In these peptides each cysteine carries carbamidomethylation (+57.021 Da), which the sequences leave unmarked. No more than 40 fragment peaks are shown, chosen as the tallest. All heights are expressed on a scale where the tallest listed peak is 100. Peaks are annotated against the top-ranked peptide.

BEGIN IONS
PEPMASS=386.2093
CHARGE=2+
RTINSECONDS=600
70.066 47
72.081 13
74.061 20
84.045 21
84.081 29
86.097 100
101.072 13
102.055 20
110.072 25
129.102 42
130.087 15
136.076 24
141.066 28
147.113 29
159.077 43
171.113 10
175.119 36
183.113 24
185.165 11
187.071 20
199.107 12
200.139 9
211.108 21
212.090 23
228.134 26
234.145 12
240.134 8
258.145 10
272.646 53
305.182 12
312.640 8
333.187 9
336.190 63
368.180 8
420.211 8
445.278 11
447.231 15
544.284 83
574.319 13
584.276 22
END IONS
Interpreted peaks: 175.119 y1 +R; 333.187 y3 +AS; 447.231 y4 +N; 544.284 y5 +P; 272.646 y5²⁺; 228.134 b2 +LN; 211.108 b2-NH3; 200.139 a2; 141.066 int(AS-H2O); 159.077 int(AS); 70.066 imm(P); 86.097 imm(L/I)
Match: LNPNASR
Probability correct: 95%
Molecular formula: C31H54N12O11; Calculated mass: 770.4035 Da; Precursor mass error: +0.7 ppm; Intensity explained: 47%; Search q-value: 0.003; Neutral mass: 770.404 Da; Stretches of unproven order: L1-N2, A5-S6

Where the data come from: This one is from Homo sapiens. Conditions of this sample: treatment: bait: biotinylated LINC00955 RNA probe. Digestion protease: trypsin. How were the spectra acquired? On Q Exactive HF, using HCD.